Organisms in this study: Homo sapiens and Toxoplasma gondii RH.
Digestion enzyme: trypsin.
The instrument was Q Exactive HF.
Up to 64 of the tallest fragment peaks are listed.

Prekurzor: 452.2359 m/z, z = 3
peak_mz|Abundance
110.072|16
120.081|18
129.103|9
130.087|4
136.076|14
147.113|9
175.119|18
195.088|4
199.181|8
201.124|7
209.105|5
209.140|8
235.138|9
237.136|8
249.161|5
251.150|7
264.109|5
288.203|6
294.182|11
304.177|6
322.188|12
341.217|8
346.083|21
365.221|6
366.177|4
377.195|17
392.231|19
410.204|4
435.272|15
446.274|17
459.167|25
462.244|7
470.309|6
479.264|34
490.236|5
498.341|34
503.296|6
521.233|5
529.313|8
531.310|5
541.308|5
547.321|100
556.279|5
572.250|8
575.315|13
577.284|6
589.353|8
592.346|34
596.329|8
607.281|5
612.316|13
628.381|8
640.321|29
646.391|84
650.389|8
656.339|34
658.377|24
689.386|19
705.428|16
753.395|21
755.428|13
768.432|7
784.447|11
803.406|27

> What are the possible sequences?
  GHC(triox)LLHVTLSAR [fairly confident, 90%]

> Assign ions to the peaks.
547.321 -> y5, 646.391 -> y6, 459.167 -> b4, 346.083 -> b3, 392.231 -> y7²⁺, 175.119 -> y1, 446.274 -> y4, 110.072 -> H immonium, 572.250 -> b5, 628.381 -> y6-H2O, 529.313 -> y5-H2O, 195.088 -> b2

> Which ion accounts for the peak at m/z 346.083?
The signal at m/z 346.083 is annotated b3: the first 3 residues (GHC), charge 1+.

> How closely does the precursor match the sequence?
We calculate m/z 452.2347, so the error is +2.6 ppm.